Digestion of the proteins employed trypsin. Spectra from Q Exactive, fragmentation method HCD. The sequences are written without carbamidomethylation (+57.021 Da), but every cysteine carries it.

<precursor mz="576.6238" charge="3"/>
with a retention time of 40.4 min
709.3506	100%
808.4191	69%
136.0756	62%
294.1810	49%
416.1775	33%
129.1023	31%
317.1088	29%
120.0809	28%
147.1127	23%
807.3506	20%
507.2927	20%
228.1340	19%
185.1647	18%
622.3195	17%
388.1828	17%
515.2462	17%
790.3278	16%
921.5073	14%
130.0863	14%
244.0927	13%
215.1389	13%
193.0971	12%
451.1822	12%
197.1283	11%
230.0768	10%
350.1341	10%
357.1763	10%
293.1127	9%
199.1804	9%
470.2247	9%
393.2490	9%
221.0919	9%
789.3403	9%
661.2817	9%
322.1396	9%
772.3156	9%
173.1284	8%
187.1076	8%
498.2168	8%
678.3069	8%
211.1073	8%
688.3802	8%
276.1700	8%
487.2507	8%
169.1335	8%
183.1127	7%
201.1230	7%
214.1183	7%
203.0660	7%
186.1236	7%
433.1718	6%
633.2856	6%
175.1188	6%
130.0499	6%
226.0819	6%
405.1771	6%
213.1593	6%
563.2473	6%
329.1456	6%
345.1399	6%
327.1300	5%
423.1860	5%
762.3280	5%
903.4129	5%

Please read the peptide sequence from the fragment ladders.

For precursor m/z 576.6238 and charge 3+: neutral mass 1726.850 Da.

y series (read from the C-terminus; start 19.018, water plus a proton):
y1 147.1127: +128.0949 = K
y2 294.1810: +147.0683 = F
y3 393.2490: +99.0680 = V
y4 507.2927: +114.0437 = N
y5 622.3195: +115.0268 = D
y6 709.3506: +87.0311 = S
y7 808.4191: +99.0685 = V
y8 921.5073: +113.0882 = L/I
Step from the final y ion to the whole peptide (MH+): 806.35 = an unassigned stretch

Here is the b series, read from the N-terminus and starting from a proton (1.007):
b2 228.1340: +227.1267 = maybe A + R, or L/I + N, or Q + V; order not shown
b3 357.1763: +129.0423 = E
b5 515.2462: +158.0699 = maybe A + S, or G + T; order not shown
b6 678.3069: +163.0607 = Y
b7 807.3506: +129.0437 = E

Putting the steps together: <227.1267>E<158.0699>YELVSDNVFK. This is not a full sequence. Read L as L or I.

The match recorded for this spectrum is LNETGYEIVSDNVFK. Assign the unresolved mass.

- LN: calculated 227.127, observed 227.1267
- TG: calculated 158.069, observed 158.0699
The peptide's calculated mass is 1726.841 Da.

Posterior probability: 99%
Interpreted peaks: 120.08: F immonium; 129.10: y1-H2O; 130.09: y1-NH3; 136.08: Y immonium; 147.11: y1; 185.16: internal IV-CO; 186.12: internal NV-CO; 187.11: internal VS; 193.10: internal GY-CO; 197.13: y3²⁺; 203.07: internal SD; 211.11: b2-NH3; 213.16: internal IV; 214.12: internal NV; 221.09: internal GY; 226.08: internal NE-H2O; 228.13: b2; 230.08: internal DN; 244.09: internal NE; 276.17: y2-H2O; 293.11: internal YE; 294.18: y2; 317.11: internal SDN; 322.14: internal TGY; 327.13: internal NET-H2O; 329.15: internal DNV; 345.14: internal NET; 350.13: internal GYE; 357.18: b3; 393.25: y3; 416.18: internal VSDN; 451.18: internal ETGY; 487.25: a5; 498.22: b5-NH3; 507.29: y4; 515.25: b5; 622.32: y5; 661.28: b6-NH3; 678.31: b6; 709.35: y6; 789.34: b7-H2O; 790.33: b7-NH3; 807.35: b7; 808.42: y7; 903.41: b8-NH3; 921.51: y8